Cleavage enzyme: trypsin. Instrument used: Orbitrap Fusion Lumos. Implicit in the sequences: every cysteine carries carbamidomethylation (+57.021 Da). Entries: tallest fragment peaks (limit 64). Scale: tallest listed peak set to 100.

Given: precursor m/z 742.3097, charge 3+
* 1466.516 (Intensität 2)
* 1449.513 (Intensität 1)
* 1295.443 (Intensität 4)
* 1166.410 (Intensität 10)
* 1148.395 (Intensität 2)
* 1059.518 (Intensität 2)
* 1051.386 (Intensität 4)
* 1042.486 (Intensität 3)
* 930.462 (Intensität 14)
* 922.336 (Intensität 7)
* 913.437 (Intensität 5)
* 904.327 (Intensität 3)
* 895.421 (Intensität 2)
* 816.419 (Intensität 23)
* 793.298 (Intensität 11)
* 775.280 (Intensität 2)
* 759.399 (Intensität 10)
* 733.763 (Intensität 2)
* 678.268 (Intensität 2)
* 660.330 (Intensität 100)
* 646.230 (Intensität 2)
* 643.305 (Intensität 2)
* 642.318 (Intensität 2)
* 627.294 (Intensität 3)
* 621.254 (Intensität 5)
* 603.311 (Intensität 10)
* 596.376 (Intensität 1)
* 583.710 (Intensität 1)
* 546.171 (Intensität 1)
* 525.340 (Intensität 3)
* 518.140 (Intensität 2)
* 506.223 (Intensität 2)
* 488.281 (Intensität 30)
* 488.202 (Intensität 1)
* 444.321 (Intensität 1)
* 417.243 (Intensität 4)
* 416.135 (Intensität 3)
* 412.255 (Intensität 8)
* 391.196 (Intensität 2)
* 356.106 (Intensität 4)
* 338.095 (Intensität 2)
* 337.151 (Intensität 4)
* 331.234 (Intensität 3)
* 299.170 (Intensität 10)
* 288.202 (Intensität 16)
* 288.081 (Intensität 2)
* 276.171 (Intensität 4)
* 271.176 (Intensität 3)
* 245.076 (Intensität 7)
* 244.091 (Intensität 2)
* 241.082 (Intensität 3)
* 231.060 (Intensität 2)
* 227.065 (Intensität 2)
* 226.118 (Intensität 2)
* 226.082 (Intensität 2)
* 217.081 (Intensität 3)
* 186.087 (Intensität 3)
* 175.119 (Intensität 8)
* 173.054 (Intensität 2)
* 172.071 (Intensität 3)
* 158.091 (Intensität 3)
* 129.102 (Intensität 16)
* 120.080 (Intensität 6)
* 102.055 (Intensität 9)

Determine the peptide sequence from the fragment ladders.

Precursor at m/z 742.3097 and 3+, hence neutral mass 2223.907 Da.

Beginning at water plus a proton (19.018), read the y ions from the C-terminus:
y1 175.119: +156.101 = R
y2 288.202: +113.083 = L/I
y3 417.243: +129.041 = E
y4 488.281: +71.038 = A
y5 603.311: +115.030 = D
y6 660.330: +57.019 = G
y7 759.399: +99.069 = V
y8 816.419: +57.020 = G
y9 930.462: +114.043 = N
y10 1059.518: +129.056 = E
Taking the last y ion from MH+ leaves 1165.40 = an unread stretch

b ladder as read from the N-terminus, with a proton (1.007) as the base:
b2 276.171: +275.164 = a gap that fits F + K (order open)
b3 391.196: +115.025 = D
b4 506.223: +115.027 = D
b5 621.254: +115.031 = D
b6 678.268: +57.014 = G
b7 793.298: +115.030 = D
b8 922.336: +129.038 = E
b9 1051.386: +129.050 = E
b10 1166.410: +115.024 = D
b11 1295.443: +129.033 = E
b13 1466.516: +171.073 = a gap that fits G + N (order open)

The steps fix [275.164 Da]DDDGDEEDENGVGDAELR, where a mass stands for residues that they leave open. Leu and Ile weigh the same, so both are written L.

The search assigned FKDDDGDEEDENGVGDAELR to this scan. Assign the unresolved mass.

Gap 275.164 -> FK (275.163)
Peptide mass: 2223.904 Da (calculated).

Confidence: 95%
Assignments: 175.119 [y1+] | 288.202 [y2+] | 417.243 [y3+] | 488.281 [y4+] | 603.311 [y5+] | 660.330 [y6+] | 759.399 [y7+] | 816.419 [y8+] | 930.462 [y9+] | 1059.518 [y10+] | 276.171 [b2+] | 391.196 [b3+] | 506.223 [b4+] | 621.254 [b5+] | 678.268 [b6+] | 793.298 [b7+] | 922.336 [b8+] | 1051.386 [b9+] | 1166.410 [b10+] | 583.710 [b10++] | 1295.443 [b11+] | 1466.516 [b13+] | 733.763 [b13++] | 158.091 [y1-NH3+] | 271.176 [y2-NH3+] | 642.318 [y6-H2O+] | 643.305 [y6-NH3+] | 913.437 [y9-NH3+] | 1042.486 [y10-NH3+] | 775.280 [b7-H2O+] | 904.327 [b8-H2O+] | 1148.395 [b10-H2O+] | 172.071 [internal NG] | 173.054 [internal DG] | 217.081 [internal DE-CO] | 226.082 [internal EN-H2O] | 227.065 [internal DE-H2O] | 231.060 [internal DD] | 244.091 [internal EN] | 245.076 [internal DE] | 288.081 [internal DDG] | 102.055 [immonium E] | 120.080 [immonium F]